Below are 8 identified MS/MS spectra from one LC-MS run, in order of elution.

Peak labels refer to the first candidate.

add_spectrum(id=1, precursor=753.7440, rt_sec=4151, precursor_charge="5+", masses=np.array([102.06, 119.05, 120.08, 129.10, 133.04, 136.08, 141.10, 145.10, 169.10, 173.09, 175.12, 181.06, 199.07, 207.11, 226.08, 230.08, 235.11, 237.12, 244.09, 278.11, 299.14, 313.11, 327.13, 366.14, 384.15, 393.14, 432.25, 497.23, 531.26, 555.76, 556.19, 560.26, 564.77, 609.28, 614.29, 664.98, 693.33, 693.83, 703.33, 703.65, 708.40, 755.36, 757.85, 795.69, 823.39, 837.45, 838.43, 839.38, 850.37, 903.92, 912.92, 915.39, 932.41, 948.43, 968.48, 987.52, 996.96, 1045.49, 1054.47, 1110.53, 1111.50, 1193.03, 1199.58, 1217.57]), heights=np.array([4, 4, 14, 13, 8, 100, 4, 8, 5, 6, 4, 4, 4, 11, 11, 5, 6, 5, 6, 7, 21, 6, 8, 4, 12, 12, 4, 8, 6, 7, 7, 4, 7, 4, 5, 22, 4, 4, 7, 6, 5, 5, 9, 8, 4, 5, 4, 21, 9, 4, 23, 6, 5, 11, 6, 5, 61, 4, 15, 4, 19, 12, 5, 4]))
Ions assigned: 175.12: y1, 432.25: y3, 708.40: y5, 837.45: y6, 968.48: y7, 693.33: y10²⁺, 757.85: y11²⁺, 839.38: y12²⁺, 912.92: y13²⁺, 948.43: y14²⁺, 996.96: y15²⁺, 664.98: y15³⁺, 1054.47: y16²⁺, 1111.50: y17²⁺, 1193.03: y18²⁺, 795.69: y18³⁺, 244.09: b2, 932.41: b8, 1045.49: b9, 1217.57: b11, 609.28: b11²⁺, 903.92: y13-H2O²⁺, 226.08: b2-H2O, 313.11: b3-H2O, 384.15: b4-H2O, 497.23: b5-H2O, 755.36: b7-NH3, 915.39: b8-NH3, 564.77: b10-H2O²⁺, 1199.58: b11-H2O, 102.06: a1, 141.10: int. PA-CO, 145.10: int. TA-CO, 169.10: int. PA, 173.09: int. TA, 207.11: int. AY-CO, 230.08: int. ND, 235.11: int. AY, 278.11: int. YN, 299.14: int. YY-CO, 327.13: int. YY, 393.14: int. YND, 531.26: int. LKEC[+57.0215], 120.08: Imm-F, 133.04: Imm-C(cam), 136.08: Imm-Y, 693.83: y10²⁺ iso1
Candidate peptides:
1. ENSALKEC[+57.0215]LTAYYNDPAFYEEC[+57.0215]KMEYLKER: confident, 99%
Molecular formula: C165H246N40O55S3
Cleavages seen: 18 of 29
Protein's organism: Homo sapiens

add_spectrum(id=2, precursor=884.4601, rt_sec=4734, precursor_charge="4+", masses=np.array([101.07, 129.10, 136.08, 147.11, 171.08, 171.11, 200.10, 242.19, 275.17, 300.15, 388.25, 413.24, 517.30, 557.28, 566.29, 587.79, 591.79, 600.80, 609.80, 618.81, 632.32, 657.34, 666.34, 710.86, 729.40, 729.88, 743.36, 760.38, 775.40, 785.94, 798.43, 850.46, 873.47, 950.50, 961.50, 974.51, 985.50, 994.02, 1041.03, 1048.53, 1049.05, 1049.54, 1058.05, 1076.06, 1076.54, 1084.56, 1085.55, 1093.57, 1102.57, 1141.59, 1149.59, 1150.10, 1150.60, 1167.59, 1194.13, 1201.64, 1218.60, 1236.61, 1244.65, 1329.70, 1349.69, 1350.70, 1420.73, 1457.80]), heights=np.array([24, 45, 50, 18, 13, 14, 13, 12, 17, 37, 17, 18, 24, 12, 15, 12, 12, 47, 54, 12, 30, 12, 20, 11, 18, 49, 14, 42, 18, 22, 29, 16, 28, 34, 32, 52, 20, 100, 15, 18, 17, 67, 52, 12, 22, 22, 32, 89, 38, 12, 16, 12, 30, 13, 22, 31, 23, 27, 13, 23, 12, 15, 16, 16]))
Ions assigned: 147.11: y1, 275.17: y2, 388.25: y3, 517.30: y4, 632.32: y5, 760.38: y6, 873.47: y7, 974.51: y8, 1102.57: y9, 1201.64: y10, 1329.70: y11, 1457.80: y12, 729.40: y12²⁺, 785.94: y13²⁺, 850.46: y14²⁺, 950.50: y16²⁺, 994.02: y17²⁺, 1058.05: y18²⁺, 1093.57: y19²⁺, 1150.10: y20²⁺, 171.11: b2, 300.15: b3, 413.24: b4, 798.43: b7, 961.50: b8, 1048.53: b9, 1149.59: b10, 1236.61: b11, 618.81: b11²⁺, 1349.69: b12, 1420.73: b13, 710.86: b13²⁺, 1167.59: b21²⁺, 129.10: y1-H2O, 743.36: y6-NH3, 1084.56: y9-H2O, 1085.55: y9-NH3, 985.50: y17-NH3²⁺, 1049.05: y18-H2O²⁺, 1049.54: y18-NH3²⁺, 1141.59: y20-NH3²⁺, 566.29: b10-H2O²⁺, 1218.60: b11-H2O, 609.80: b11-H2O²⁺, 666.34: b12-H2O²⁺, 200.10: int. AQ, 242.19: int. LK, 101.07: Imm-Q, 136.08: Imm-Y, 1150.60: y20²⁺ iso1, 1350.70: b12 iso1
Candidate peptides:
1. LGELKEQYSTSLAQSEAELKQVQTLQDELQK: confident, 99%
Molecular formula: C152H252N40O56
Cleavages seen: 26 of 30
Protein's organism: Homo sapiens

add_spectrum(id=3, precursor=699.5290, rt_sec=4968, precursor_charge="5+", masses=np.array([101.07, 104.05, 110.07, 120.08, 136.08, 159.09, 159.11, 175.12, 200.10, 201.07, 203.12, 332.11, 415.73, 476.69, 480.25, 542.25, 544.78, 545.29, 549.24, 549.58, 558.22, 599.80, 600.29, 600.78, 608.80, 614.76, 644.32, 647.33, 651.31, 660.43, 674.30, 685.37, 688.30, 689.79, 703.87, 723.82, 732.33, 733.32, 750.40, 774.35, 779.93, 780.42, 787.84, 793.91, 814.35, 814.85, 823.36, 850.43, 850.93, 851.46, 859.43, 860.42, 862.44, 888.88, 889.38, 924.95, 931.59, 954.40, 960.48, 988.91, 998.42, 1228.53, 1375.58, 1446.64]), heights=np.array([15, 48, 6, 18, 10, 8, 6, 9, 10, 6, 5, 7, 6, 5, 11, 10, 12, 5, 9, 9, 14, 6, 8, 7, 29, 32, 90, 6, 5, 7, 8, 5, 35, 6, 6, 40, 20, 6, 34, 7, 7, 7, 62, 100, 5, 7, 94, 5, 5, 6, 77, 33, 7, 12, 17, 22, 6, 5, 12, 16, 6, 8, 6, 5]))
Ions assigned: 175.12: y1, 415.73: y8²⁺, 480.25: y9²⁺, 544.78: y10²⁺, 608.80: y11²⁺, 644.32: y12²⁺, 750.40: y14²⁺, 793.91: y15²⁺, 859.43: y16²⁺, 924.95: y17²⁺, 960.48: y18²⁺, 476.69: b8²⁺, 558.22: b9²⁺, 1228.53: b10, 614.76: b10²⁺, 1375.58: b11, 688.30: b11²⁺, 1446.64: b12, 723.82: b12²⁺, 787.84: b13²⁺, 823.36: b14²⁺, 888.88: b15²⁺, 954.40: b16²⁺, 685.37: y7-NH3, 599.80: y11-H2O²⁺, 600.29: y11-NH3²⁺, 850.43: y16-H2O²⁺, 814.35: b14-H2O²⁺, 814.85: b14-NH3²⁺, 988.91: b17-H2O²⁺, 203.12: a2, 200.10: int. AQ, 101.07: Imm-Q, 104.05: Imm-M, 110.07: Imm-H, 120.08: Imm-F, 136.08: Imm-Y, 850.93: y16-H2O²⁺ iso1, 889.38: b15²⁺ iso1
Candidate peptides:
1. MVC[+57.0215]HGEHTYLFAQAMMSVLAQEEQGGSAVRR: confident, 99%
Molecular formula: C147H233N45O46S4
Cleavages seen: 16 of 30
Protein's organism: Homo sapiens

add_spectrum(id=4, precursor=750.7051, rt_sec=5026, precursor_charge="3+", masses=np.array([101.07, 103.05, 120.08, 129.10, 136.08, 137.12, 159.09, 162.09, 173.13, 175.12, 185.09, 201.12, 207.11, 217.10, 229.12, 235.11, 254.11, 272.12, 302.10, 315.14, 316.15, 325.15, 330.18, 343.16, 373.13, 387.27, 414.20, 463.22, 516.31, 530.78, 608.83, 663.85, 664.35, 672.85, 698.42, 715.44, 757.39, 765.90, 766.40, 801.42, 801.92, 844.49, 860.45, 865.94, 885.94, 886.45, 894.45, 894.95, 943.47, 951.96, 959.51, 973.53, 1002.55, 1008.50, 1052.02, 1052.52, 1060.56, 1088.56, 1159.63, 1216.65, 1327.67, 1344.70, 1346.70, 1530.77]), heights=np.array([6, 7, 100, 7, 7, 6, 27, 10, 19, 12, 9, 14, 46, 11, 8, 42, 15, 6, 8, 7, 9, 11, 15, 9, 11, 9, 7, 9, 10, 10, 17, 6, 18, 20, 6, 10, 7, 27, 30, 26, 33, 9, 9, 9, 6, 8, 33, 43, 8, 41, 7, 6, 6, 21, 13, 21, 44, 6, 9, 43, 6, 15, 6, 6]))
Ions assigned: 175.12: y1, 387.27: y3, 516.31: y4, 715.44: y6, 844.49: y7, 973.53: y8, 1060.56: y9, 530.78: y9²⁺, 1159.63: y10, 1216.65: y11, 608.83: y11²⁺, 1344.70: y12, 672.85: y12²⁺, 1530.77: y13, 765.90: y13²⁺, 801.42: y14²⁺, 865.94: y15²⁺, 894.45: y16²⁺, 951.96: y17²⁺, 1008.50: y18²⁺, 1052.02: y19²⁺, 235.11: b2, 463.22: b4, 698.42: y6-NH3, 1327.67: y12-NH3, 663.85: y12-H2O²⁺, 664.35: y12-NH3²⁺, 757.39: y13-NH3²⁺, 885.94: y16-NH3²⁺, 217.10: b2-H2O, 330.18: b3-H2O, 207.11: a2, 173.13: int. SL-CO, 201.12: int. SL, 229.12: int. LD, 302.10: int. DGE, 315.14: int. WQ, 316.15: int. SLD, 373.13: int. DGEA, 101.07: Imm-Q, 120.08: Imm-F, 159.09: Imm-W, 766.40: y13²⁺ iso1, 801.92: y14²⁺ iso1, 894.95: y16²⁺ iso1, 1052.52: y19²⁺ iso1
Candidate peptides:
1. FSLDGEAWQGVSEEAKELVR: confident, 99%
Molecular formula: C99H152N26O34
Cleavages seen: 17 of 19
Protein's organism: Homo sapiens

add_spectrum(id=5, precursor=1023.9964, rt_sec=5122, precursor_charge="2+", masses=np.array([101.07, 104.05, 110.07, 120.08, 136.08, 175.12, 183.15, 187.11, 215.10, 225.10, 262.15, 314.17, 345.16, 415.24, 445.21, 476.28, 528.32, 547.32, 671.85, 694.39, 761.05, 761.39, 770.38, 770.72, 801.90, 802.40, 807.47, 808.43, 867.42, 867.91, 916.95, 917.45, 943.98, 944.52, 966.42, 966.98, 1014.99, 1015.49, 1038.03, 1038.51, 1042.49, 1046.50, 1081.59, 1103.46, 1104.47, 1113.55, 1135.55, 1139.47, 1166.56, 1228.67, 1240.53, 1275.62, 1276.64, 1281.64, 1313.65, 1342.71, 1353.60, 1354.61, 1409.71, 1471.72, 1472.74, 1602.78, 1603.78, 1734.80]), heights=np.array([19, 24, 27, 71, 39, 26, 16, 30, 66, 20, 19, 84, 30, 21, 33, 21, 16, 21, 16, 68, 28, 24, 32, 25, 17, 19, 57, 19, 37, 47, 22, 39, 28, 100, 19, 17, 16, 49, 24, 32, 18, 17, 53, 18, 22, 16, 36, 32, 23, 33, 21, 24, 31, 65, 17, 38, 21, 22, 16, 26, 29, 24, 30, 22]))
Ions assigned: 175.12: y1, 262.15: y2, 476.28: y4, 547.32: y5, 694.39: y6, 807.47: y7, 944.52: y8, 1081.59: y9, 1228.67: y10, 1342.71: y11, 671.85: y11²⁺, 1471.72: y12, 1602.78: y13, 801.90: y13²⁺, 867.42: y14²⁺, 916.95: y15²⁺, 215.10: b2, 314.17: b3, 445.21: b4, 966.42: b8, 1103.46: b9, 1240.53: b10, 1353.60: b11, 187.11: a2, 1014.99: precursor-H2O²⁺, 1015.49: precursor-NH3²⁺, 104.05: Imm-M, 110.07: Imm-H, 120.08: Imm-F, 802.40: y13²⁺ iso1, 867.91: y14²⁺ iso1, 917.45: y15²⁺ iso1, 1354.61: b11 iso1, 1472.74: y12 iso1, 1603.78: y13 iso1
Candidate peptides:
1. DVVMMENFHHIFATLSR: confident, 99%
Molecular formula: C91H139N25O25S2
Cleavages seen: 14 of 16
Protein's organism: Homo sapiens

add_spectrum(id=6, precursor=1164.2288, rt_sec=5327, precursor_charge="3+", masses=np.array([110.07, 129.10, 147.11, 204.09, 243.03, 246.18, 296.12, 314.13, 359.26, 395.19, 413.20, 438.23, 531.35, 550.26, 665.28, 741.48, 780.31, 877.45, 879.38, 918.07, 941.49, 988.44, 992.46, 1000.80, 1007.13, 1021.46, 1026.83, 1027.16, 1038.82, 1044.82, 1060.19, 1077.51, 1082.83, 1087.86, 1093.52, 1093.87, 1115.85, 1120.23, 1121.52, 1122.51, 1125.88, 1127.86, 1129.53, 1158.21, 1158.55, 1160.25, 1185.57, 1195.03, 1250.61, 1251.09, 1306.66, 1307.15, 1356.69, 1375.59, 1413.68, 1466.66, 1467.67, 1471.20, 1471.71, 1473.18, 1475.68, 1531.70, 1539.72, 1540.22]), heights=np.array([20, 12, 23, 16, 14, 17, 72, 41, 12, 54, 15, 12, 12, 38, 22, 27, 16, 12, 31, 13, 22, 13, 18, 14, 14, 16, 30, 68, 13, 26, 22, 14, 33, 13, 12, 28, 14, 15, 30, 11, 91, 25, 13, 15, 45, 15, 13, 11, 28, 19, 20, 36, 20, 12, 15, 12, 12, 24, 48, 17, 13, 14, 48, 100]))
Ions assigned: 147.11: y1, 246.18: y2, 359.26: y3, 531.35: y5, 741.48: y7, 941.49: y16²⁺, 1185.57: y20²⁺, 1306.66: y22²⁺, 1413.68: y24²⁺, 1471.20: y25²⁺, 1539.72: y26²⁺, 1093.52: y28³⁺, 1125.88: y29³⁺, 314.13: b3, 413.20: b4, 550.26: b5, 665.28: b6, 780.31: b7, 879.38: b8, 992.46: b9, 1121.52: b10, 1375.59: b23²⁺, 129.10: y1-H2O, 296.12: b3-H2O, 395.19: b4-H2O, 1158.21: precursor-H2O³⁺, 1158.55: precursor-NH3³⁺, 110.07: Imm-H, 1307.15: y22²⁺ iso1, 1471.71: y25²⁺ iso1, 1540.22: y26²⁺ iso1
Candidate peptides:
1. DPTVHDDVLELEMDELNRHEC[+57.0215]MAPLTALVK: fairly confident, 90%
Molecular formula: C148H240N40O51S3
Cleavages seen: 16 of 29
Protein's organism: Homo sapiens

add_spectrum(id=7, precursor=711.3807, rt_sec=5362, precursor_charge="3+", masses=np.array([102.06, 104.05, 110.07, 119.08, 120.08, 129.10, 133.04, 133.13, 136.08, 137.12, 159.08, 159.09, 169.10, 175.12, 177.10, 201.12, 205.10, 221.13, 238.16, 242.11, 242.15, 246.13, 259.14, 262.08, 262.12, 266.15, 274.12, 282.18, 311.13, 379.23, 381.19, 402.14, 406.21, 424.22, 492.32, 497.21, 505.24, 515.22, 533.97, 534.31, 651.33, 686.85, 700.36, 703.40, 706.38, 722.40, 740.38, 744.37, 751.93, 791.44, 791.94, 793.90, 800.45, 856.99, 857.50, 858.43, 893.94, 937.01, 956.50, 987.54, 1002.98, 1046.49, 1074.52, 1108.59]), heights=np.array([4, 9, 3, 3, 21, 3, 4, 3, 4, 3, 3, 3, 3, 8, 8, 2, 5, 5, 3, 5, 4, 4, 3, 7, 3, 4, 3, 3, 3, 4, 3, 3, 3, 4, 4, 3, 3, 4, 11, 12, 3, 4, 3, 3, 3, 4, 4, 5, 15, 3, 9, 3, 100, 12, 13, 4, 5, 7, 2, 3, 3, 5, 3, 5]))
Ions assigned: 175.12: y1, 1108.59: y8, 703.40: y11²⁺, 751.93: y12²⁺, 800.45: y13²⁺, 856.99: y14²⁺, 937.01: y15²⁺, 987.54: y16²⁺, 159.08: b2, 791.94: y13-NH3²⁺, 242.11: b3-H2O, 402.14: b4-H2O, 515.22: b5-H2O, 169.10: int. PA, 246.13: int. C[+57.0215]L-CO, 262.08: int. TC[+57.0215], 266.15: int. PPA, 274.12: int. C[+57.0215]L, 282.18: int. PAL, 379.23: int. LPPA, 492.32: int. PPALL, 102.06: Imm-E, 120.08: Imm-F, 133.04: Imm-C(cam), 136.08: Imm-Y, 857.50: y14²⁺ iso1
Candidate peptides:
1. GTTC[+57.0215]LPPALLPYLEQFRR: fairly confident, 90%
Molecular formula: C97H154N26O26S
Cleavages seen: 8 of 17
Protein's organism: Homo sapiens

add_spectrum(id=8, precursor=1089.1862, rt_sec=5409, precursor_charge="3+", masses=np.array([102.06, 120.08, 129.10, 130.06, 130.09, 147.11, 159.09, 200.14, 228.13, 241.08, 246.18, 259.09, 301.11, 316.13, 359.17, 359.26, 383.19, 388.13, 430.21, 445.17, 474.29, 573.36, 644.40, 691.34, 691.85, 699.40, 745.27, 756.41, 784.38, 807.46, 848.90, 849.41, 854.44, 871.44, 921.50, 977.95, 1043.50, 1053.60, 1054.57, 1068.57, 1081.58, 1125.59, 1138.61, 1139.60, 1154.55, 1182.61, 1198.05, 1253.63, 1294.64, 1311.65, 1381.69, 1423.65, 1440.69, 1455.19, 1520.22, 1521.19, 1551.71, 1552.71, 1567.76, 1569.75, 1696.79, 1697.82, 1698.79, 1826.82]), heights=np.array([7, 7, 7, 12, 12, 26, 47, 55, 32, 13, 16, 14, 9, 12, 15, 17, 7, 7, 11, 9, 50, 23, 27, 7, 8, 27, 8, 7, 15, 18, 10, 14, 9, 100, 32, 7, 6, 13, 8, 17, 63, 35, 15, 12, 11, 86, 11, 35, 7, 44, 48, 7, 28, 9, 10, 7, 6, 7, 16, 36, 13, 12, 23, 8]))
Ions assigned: 147.11: y1, 246.18: y2, 359.26: y3, 474.29: y4, 573.36: y5, 644.40: y6, 807.46: y7, 921.50: y8, 1068.57: y9, 1125.59: y10, 1182.61: y11, 1311.65: y12, 1440.69: y13, 1569.75: y14, 1698.79: y15, 1198.05: y21²⁺, 228.13: b2, 359.17: b3, 430.21: b4, 699.40: b6, 756.41: b7, 871.44: b8, 1081.58: b10, 1138.61: b11, 1253.63: b12, 1381.69: b13, 691.34: b13²⁺, 1567.76: b14, 784.38: b14²⁺, 1696.79: b15, 848.90: b15²⁺, 977.95: b17²⁺, 129.10: y1-H2O, 130.09: y1-NH3, 1294.64: y12-NH3, 1552.71: y14-NH3, 200.14: a2, 241.08: int. EE-H2O, 259.09: int. EE, 301.11: int. GDQ, 316.13: int. WE, 383.19: int. GDPI, 388.13: int. EEE, 445.17: int. WEE, 102.06: Imm-E, 120.08: Imm-F, 159.09: Imm-W, 691.85: b13²⁺ iso1, 849.41: b15²⁺ iso1
Candidate peptides:
1. NIMALRGDPIGDQWEEEEGGFNYAVDLVK: confident, 99%
Molecular formula: C144H217N37O48S
Cleavages seen: 25 of 28
Protein's organism: Homo sapiens

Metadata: Species sampled: Homo sapiens. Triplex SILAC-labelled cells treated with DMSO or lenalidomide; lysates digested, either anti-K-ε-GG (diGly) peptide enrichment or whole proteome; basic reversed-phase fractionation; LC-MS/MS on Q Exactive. The sample: extract: whole proteome; method: triplex SILAC (light/medium/heavy), basic reversed-phase fractionation, Q Exactive; silac mix: light lenalidomide 1 uM, medium lenalidomide 10 uM, heavy DMSO; fraction: 07. The digestion used trypsin. Dissociation method: HCD.